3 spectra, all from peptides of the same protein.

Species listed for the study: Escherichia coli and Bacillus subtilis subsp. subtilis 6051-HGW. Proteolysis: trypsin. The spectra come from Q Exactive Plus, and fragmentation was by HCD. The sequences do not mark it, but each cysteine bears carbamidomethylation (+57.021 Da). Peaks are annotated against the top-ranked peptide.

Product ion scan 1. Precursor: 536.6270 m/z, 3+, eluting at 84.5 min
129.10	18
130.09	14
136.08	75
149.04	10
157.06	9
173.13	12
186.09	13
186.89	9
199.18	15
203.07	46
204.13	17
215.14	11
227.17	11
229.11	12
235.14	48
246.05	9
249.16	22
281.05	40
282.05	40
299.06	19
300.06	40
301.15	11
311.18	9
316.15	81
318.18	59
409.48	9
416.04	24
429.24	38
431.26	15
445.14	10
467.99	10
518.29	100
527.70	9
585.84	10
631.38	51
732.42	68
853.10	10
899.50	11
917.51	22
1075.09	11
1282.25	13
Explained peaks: 129.10 -> y1-H2O | 130.09 -> y1-NH3 | 136.08 -> imm. Y | 186.09 -> internal-GQ | 199.18 -> internal-II-CO | 203.07 -> b2 | 204.13 -> y2 | 215.14 -> internal-TL | 227.17 -> internal-II | 301.15 -> y3-NH3 | 316.15 -> b3 | 318.18 -> y3 | 429.24 -> b4 | 431.26 -> y4 | 518.29 -> y5 | 631.38 -> y6 | 732.42 -> y7 | 899.50 -> y9-H2O | 917.51 -> y9
Top candidate: SDIIYVGQTLSINGK
ID confidence: 0.99

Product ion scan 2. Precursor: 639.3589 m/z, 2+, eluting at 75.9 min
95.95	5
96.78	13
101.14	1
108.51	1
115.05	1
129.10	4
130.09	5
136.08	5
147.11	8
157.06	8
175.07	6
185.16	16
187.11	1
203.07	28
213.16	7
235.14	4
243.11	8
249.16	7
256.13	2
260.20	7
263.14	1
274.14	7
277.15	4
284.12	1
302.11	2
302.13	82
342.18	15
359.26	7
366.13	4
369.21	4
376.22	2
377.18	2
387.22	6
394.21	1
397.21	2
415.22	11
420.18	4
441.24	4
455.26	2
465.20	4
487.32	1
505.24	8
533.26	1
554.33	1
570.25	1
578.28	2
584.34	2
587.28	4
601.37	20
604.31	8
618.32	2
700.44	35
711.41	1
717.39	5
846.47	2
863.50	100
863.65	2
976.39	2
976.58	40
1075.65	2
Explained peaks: 129.10 -> y1-H2O | 130.09 -> y1-NH3 | 136.08 -> imm. Y | 147.11 -> y1 | 175.07 -> a2 | 185.16 -> internal-VI-CO | 203.07 -> b2 | 213.16 -> internal-VI | 235.14 -> internal-YV-CO | 243.11 -> internal-NQ | 249.16 -> internal-IY-CO | 260.20 -> y2 | 263.14 -> internal-YV | 274.14 -> a3 | 277.15 -> internal-IY | 284.12 -> b3-H2O | 302.13 -> b3 | 342.18 -> internal-VNQ | 359.26 -> y3 | 376.22 -> internal-VIY | 377.18 -> internal-YVN | 387.22 -> a4 | 397.21 -> b4-H2O | 415.22 -> b4 | 441.24 -> internal-VNQV | 455.26 -> internal-NQVL | 487.32 -> y4 | 505.24 -> internal-YVNQ | 578.28 -> b5 | 584.34 -> y5-NH3 | 601.37 -> y5 | 700.44 -> y6 | 846.47 -> y7-NH3 | 863.50 -> y7 | 976.58 -> y8 | 1075.65 -> y9
Top candidate: SDVIYVNQVLK
ID confidence: 0.99

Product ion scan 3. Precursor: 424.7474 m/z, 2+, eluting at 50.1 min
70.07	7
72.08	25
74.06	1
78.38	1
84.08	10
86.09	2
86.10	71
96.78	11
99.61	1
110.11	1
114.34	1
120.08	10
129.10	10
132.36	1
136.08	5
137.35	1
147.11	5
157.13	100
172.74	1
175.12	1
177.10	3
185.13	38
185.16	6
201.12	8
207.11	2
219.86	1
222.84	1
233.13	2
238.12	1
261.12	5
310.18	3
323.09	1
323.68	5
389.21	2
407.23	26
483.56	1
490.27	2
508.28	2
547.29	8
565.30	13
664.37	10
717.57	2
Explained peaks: 70.07 -> imm. P | 72.08 -> imm. V | 74.06 -> imm. T | 84.08 -> imm. K-NH3 | 86.10 -> imm. L/I | 129.10 -> y1-H2O | 136.08 -> imm. Y | 147.11 -> y1 | 157.13 -> a2 | 185.13 -> b2 | 233.13 -> internal-PY-CO | 261.12 -> internal-PY | 310.18 -> y2 | 323.68 -> y6-H2O²⁺ | 407.23 -> y3 | 490.27 -> y4-H2O | 508.28 -> y4 | 547.29 -> y5-H2O | 565.30 -> y5 | 664.37 -> y6
Top candidate: ALVGTPYK
ID confidence: 0.99

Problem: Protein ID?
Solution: Probable peptidoglycan endopeptidase LytE (lytE, P54421, Bacillus subtilis).

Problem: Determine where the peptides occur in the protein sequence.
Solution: SDIIYVGQTLSINGK (58-72), SDVIYVNQVLK (181-191), ALVGTPYK (229-236).

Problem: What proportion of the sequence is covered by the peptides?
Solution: Sequence coverage: 34/334 residues, 10%.